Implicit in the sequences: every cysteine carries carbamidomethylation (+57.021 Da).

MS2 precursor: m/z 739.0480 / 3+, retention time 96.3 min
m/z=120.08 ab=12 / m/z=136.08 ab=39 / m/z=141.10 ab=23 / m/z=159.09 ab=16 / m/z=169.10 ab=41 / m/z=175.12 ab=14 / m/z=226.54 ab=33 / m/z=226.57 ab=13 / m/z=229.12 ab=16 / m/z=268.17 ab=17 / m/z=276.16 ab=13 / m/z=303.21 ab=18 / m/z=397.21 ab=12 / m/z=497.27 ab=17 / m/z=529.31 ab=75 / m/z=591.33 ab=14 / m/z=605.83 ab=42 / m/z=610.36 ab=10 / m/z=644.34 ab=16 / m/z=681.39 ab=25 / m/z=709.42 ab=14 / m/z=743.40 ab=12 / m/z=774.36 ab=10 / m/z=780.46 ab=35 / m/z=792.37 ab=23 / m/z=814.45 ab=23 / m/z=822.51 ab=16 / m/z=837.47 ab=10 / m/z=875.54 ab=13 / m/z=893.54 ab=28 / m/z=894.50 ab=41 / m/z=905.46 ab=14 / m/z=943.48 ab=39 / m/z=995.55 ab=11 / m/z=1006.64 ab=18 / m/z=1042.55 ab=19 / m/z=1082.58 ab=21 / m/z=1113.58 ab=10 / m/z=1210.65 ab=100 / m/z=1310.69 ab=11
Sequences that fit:
* WGSVGAAYIVESTGVFTTIEK | fairly confident, 90%
Modifications: none; Elemental formula: C102H155N23O32; Calculated monoisotopic mass: 2214.1208 Da; Mass error: +0.6 ppm; Matched intensity: 25%; Bonds covered: 8 of 20; Neutral mass: 2214.122 Da; Residues the ladder does not order: W1-Y8, V10-E11, V15-F16, T17-I19, E20-K21
Assignments:
- immonium F, 120.08
- immonium Y, 136.08
- immonium W, 159.09
- y2, 276.16
- y5, 591.33
- b8-18, 774.36
- b8, 792.37
- y7, 837.47
- y8, 894.50
- b9, 905.46
- y9, 995.55
- y10, 1082.58
- y12, 1310.69

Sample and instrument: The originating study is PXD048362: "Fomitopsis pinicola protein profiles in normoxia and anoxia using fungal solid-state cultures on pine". The biological material was derived from Fomitopsis pinicola. Digestion of the proteins employed trypsin. Instrument | Orbitrap Exploris 480.